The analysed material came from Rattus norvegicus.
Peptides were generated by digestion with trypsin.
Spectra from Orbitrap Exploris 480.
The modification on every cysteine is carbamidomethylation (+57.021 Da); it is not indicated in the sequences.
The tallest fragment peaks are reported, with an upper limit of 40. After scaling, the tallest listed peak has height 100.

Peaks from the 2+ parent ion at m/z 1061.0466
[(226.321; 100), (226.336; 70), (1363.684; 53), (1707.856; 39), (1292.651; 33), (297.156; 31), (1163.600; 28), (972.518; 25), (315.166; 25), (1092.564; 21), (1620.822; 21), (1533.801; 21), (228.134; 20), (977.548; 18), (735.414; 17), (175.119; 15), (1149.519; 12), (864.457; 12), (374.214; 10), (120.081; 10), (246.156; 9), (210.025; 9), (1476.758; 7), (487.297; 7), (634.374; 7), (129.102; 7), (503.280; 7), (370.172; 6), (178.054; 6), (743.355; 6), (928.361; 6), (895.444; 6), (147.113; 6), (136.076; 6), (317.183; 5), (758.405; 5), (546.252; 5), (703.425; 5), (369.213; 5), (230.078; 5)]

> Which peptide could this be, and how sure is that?
  INSVSSGLAEADLETFLQAR [99%]

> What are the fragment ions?
y12	1363.684
y16	1707.856
y11	1292.651
b3-H2O	297.156
y10	1163.600
b3	315.166
y9	1092.564
y15	1620.822
y14	1533.801
b2	228.134
y8	977.548
y6	735.414
y1	175.119
y7	864.457
y3	374.214
F immonium	120.081
y2	246.156
y13	1476.758
y4	487.297
y17-NH3^2	895.444
b8	758.405

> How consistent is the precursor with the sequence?
The calculated m/z equals 1061.0448; accordingly, the error equals +1.7 ppm.

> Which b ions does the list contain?
b2, b3 and b8.

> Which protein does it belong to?
Citramalyl-CoA lyase, mitochondrial (Clybl, Q5I0K3), residues 106 to 125.